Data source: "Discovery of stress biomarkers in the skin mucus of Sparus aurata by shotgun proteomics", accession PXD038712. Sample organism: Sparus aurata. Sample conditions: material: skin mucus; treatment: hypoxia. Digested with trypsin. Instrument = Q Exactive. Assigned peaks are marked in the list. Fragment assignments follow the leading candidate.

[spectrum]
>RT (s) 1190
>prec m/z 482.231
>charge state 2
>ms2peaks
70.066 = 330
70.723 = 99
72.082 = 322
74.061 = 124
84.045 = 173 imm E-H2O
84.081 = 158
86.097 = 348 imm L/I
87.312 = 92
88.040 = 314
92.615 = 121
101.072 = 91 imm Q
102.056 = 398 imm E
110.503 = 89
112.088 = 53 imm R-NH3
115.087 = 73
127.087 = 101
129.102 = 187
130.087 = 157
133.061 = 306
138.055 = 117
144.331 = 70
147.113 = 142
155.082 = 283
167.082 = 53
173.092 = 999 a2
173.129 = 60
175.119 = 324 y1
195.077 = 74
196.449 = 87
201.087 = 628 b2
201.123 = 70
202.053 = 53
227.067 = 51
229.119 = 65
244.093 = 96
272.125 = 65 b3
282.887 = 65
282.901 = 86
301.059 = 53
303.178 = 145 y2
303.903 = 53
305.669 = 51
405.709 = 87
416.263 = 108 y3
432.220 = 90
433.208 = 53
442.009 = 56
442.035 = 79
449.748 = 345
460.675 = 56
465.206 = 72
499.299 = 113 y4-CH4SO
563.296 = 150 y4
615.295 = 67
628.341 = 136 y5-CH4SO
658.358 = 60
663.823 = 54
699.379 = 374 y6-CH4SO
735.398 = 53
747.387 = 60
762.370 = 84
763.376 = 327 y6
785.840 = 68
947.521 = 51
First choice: AEAEM(ox)LQR
ID confidence: firm, 99%
Not ruled out: none found
Theoretical neutral mass: 962.4491 Da | Explained intensity: 45% | Bonds covered: 6 of 7 | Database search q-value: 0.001 | Precursor neutral mass: 962.447 Da | Residues the ladder does not order: A1-E2